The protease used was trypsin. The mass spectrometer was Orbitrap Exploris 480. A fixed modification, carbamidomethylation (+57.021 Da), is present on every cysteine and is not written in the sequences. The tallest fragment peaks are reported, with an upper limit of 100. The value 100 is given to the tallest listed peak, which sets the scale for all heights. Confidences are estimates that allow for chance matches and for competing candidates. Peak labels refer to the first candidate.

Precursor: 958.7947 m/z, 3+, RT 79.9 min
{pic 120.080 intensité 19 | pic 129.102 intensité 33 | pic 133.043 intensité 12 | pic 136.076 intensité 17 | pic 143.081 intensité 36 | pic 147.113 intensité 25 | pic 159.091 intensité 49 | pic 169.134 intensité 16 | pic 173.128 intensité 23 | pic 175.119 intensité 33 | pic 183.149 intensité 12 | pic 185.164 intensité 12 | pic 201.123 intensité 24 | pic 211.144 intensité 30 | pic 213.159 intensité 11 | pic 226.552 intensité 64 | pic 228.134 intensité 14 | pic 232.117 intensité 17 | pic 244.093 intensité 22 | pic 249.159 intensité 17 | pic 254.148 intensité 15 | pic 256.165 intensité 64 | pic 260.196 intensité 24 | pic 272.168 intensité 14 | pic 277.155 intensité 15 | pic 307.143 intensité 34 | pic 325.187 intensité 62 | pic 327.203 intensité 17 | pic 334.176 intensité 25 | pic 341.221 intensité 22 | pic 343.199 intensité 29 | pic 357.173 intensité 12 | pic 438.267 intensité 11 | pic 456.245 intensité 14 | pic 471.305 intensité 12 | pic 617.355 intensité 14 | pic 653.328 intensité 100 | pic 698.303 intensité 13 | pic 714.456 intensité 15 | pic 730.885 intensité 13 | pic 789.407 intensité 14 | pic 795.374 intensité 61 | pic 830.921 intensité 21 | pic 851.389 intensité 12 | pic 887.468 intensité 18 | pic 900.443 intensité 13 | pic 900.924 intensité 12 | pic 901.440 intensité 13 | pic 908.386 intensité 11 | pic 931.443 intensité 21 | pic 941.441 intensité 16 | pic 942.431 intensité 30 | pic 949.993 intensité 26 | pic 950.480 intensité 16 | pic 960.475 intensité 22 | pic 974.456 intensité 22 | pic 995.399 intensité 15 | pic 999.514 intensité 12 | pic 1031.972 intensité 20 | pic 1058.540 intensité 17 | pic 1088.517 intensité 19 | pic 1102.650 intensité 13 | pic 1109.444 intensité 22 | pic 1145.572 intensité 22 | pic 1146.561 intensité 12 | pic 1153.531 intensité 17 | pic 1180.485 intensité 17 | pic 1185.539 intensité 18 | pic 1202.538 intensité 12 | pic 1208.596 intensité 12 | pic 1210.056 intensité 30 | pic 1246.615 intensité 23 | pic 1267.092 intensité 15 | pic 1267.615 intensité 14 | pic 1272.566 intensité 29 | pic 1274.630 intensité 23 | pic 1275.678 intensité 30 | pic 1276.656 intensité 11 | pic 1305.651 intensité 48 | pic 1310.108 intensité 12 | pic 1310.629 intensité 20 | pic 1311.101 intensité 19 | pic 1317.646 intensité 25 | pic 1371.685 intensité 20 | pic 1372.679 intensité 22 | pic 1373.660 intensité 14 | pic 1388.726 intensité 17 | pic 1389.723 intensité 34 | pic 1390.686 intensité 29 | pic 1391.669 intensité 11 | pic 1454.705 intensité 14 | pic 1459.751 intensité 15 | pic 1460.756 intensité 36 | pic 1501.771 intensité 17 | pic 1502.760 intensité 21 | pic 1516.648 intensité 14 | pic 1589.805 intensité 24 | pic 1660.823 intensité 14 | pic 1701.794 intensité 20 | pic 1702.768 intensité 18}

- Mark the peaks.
  120.080 Imm-F, 129.102 y1-H2O, 133.043 Imm-C(cam), 143.081 b2, 147.113 y1, 244.093 internal-AGD, 256.165 b3, 260.196 y2, 325.187 b4-H2O, 334.176 internal-FVS, 343.199 b4, 438.267 b5-H2O, 617.355 y5, 789.407 y7, 851.389 y16^2+, 900.924 y17^2+, 974.456 y18^2+, 1031.972 y19^2+, 1058.540 y10, 1088.517 y20^2+, 1145.572 y11, 1185.539 b23-NH3^2+, 1210.056 y22^2+, 1246.615 y12, 1310.108 y24^2+, 1317.646 y13, 1454.705 y14, 1701.794 y16

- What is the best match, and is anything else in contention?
  AALSINEIDFVSCHATSTPAGDEVELK
Reliability: very strong, 99%
Other contenders: n/a

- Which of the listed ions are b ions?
  b2, b3 and b4.

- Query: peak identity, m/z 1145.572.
  The ion at m/z 1145.572 is y11, corresponding to the last 11 residues (STPAGDEVELK), charge 1+.